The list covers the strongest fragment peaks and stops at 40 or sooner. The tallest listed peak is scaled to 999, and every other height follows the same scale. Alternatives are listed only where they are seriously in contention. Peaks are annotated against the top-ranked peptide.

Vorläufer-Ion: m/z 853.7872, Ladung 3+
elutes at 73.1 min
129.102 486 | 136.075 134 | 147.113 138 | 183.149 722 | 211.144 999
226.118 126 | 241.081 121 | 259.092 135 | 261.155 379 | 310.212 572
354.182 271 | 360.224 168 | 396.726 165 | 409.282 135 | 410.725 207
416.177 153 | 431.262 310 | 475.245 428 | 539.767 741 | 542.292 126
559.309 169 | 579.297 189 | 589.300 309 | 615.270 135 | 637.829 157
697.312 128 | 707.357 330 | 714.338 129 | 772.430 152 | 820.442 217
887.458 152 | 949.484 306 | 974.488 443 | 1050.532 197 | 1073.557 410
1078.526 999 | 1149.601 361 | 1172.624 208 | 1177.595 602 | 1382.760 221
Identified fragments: 147.113 = y1 +K; 261.155 = y2 +N; 360.224 = y3 +V; 431.262 = y4 +A; 772.430 = y7 +NVQ; 887.458 = y8 +D; 974.488 = y9 +S; 1073.557 = y10 +V; 1172.624 = y11 +V; 1382.760 = y13 +PL; 579.297 = b5; 707.357 = b6 +Q; 354.182 = b6^2; 820.442 = b7 +I; 410.725 = b7^2; 949.484 = b8 +E; 475.245 = b8^2; 1078.526 = b9 +E; 539.767 = b9^2; 1177.595 = b10 +V; 589.300 = b10^2; 637.829 = b11^2 +P; 129.102 = y1-H2O; 542.292 = y5-NH3; 1050.532 = a9; 1149.601 = a10; 183.149 = internal PL-CO; 211.144 = internal PL; 241.081 = internal EE-H2O; 259.092 = internal EE; 310.212 = internal VPL; 409.282 = internal VPLV; 416.177 = internal VSDN
Leading candidate: GHRVEQIEEVPLVVSDNVQAVNK (prob. 99%)
Molecular formula: C110H183N33O37; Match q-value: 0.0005; Residues whose order the peaks leave open: G1-E5, N17-Q19

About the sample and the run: The protease used was trypsin. Run on Q Exactive, fragmented with HCD.